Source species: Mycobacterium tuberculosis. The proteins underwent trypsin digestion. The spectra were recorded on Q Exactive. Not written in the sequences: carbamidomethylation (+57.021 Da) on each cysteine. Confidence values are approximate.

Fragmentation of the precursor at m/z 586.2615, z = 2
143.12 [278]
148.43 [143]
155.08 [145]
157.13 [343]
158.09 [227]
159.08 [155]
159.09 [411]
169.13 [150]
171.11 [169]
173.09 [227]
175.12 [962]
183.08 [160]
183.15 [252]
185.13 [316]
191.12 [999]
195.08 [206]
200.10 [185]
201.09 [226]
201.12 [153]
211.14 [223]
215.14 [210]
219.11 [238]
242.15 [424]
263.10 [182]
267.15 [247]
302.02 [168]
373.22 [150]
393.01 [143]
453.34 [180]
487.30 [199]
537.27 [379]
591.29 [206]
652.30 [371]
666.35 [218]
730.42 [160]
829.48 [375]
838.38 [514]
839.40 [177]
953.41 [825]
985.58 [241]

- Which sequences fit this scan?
  AFDWDQAYR (99%)

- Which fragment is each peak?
  158.09 y1-NH3, 159.09 Imm-W, 175.12 y1, 191.12 a2, 219.11 b2, 263.10 internal FD, 537.27 y4, 652.30 y5, 838.38 y6, 953.41 y7

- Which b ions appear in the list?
  b2.